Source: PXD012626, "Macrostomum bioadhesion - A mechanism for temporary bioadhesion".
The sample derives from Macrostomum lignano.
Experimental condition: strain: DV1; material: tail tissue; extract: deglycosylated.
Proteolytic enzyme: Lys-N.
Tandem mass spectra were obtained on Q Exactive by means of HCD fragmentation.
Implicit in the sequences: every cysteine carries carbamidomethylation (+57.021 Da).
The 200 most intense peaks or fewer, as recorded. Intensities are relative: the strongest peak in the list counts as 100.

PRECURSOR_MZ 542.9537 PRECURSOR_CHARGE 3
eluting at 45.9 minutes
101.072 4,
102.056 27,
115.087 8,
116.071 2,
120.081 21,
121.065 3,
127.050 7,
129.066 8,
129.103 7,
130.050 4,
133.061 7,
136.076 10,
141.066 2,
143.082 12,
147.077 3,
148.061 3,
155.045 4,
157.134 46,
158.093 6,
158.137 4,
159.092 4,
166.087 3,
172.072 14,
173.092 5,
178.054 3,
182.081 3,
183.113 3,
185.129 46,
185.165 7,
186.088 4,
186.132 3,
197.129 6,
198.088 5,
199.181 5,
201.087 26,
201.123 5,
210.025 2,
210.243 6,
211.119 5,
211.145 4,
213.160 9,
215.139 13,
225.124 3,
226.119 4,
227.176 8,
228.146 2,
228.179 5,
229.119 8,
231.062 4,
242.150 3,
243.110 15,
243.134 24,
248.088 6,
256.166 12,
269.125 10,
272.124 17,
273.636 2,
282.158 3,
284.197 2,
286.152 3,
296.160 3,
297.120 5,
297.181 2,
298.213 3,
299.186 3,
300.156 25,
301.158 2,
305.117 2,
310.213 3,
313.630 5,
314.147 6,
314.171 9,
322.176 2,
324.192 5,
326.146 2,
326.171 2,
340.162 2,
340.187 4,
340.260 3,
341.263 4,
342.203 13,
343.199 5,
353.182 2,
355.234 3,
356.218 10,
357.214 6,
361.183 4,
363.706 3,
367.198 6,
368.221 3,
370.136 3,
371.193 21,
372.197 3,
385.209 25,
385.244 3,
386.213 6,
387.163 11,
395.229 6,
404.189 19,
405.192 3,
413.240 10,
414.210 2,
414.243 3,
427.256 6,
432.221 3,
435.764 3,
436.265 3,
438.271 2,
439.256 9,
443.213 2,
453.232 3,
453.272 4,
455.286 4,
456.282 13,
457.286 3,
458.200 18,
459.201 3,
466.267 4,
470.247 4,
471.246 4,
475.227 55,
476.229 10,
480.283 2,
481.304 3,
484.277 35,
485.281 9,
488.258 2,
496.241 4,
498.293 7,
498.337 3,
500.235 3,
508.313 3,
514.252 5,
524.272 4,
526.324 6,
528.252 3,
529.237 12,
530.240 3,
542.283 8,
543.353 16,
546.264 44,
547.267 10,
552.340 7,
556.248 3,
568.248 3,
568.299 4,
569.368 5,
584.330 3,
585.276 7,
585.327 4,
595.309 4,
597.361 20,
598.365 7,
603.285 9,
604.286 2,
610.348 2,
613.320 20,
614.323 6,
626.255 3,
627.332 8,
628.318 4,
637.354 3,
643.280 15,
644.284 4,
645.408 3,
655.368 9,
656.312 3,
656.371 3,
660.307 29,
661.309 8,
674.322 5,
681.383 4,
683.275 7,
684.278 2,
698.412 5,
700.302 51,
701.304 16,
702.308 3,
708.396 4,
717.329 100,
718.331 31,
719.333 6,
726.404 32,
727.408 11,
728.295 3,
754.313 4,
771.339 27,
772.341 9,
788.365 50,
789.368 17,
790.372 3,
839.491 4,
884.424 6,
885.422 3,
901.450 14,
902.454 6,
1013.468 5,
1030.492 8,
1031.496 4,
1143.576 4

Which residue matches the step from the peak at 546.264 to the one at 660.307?
A gap of 114.043 fits asparagine (N), residue mass 114.043.

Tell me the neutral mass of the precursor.
Applying (m/z − 1.00728) × 3 yields 1625.839 Da.

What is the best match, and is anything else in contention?
- LAAEVLELAGNAARDN (very high)

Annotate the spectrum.
101.072 -> internal-AG-CO, 102.056 -> immonium E, 115.087 -> internal-AA-CO, 129.066 -> internal-AG, 133.061 -> y1, 143.082 -> internal-AA, 157.134 -> a2, 158.093 -> internal-NA-CO, 158.137 -> a2+i, 172.072 -> internal-GN, 173.092 -> internal-AE-CO, 185.129 -> b2, 185.165 -> internal-VL-CO, 186.088 -> internal-NA, 186.132 -> b2+i, 201.087 -> internal-AE, 201.123 -> internal-EV-CO, 213.160 -> internal-VL, 215.139 -> internal-LE-CO, 225.124 -> internal-LE-H2O, 228.146 -> internal-AR, 229.119 -> internal-EV, 231.062 -> y2-NH3, 242.150 -> internal-LAG, 243.110 -> internal-AGN, 243.134 -> internal-LE, 248.088 -> y2, 256.166 -> b3, 272.124 -> internal-AAE, 273.636 -> y5^2, 296.160 -> internal-ELA-H2O, 300.156 -> internal-AEV, 301.158 -> internal-AEV+i, 314.147 -> internal-AGNA, 314.171 -> internal-ELA, 324.192 -> internal-EVL-H2O, 342.203 -> internal-EVL, 356.218 -> internal-LEL, 357.214 -> a4, 367.198 -> b4-H2O, 371.193 -> internal-AAEV, 372.197 -> internal-AAEV+i, 385.209 -> b4, 386.213 -> b4+i, 387.163 -> y3-NH3, 404.189 -> y3, 405.192 -> y3+i, 413.240 -> internal-AEVL, 414.210 -> internal-AARD, 414.243 -> internal-AEVL+i, 427.256 -> internal-LELA, 455.286 -> internal-VLEL, 456.282 -> a5, 457.286 -> a5+i, 458.200 -> y4-NH3, 459.201 -> y4-NH3+i, 466.267 -> b5-H2O, 471.246 -> internal-EVLE, 475.227 -> y4, 476.229 -> y4+i, 484.277 -> b5, 485.281 -> b5+i, 528.252 -> y5-H2O, 529.237 -> y5-NH3, 530.240 -> y5-NH3+i, 546.264 -> y5, 547.267 -> y5+i, 569.368 -> a6, 597.361 -> b6, 598.365 -> b6+i, 643.280 -> y6-NH3, 644.284 -> y6-NH3+i, 660.307 -> y6, 661.309 -> y6+i, 681.383 -> b14-H2O^2, 698.412 -> a7, 700.302 -> y7-NH3, 701.304 -> y7-NH3+i, 702.308 -> y7-NH3+2i, 708.396 -> b7-H2O, 717.329 -> y7, 718.331 -> y7+i, 719.333 -> y7+2i, 726.404 -> b7, 727.408 -> b7+i, 771.339 -> y8-NH3, 772.341 -> y8-NH3+i, 788.365 -> y8, 789.368 -> y8+i, 790.372 -> y8+2i, 839.491 -> b8, 884.424 -> y9-NH3, 885.422 -> y9-NH3+i, 901.450 -> y9, 902.454 -> y9+i, 1013.468 -> y10-NH3, 1030.492 -> y10, 1031.496 -> y10+i, 1143.576 -> y11

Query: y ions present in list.
y1, y2, y3, y4, y5, y6, y7, y8, y9, y10 and y11.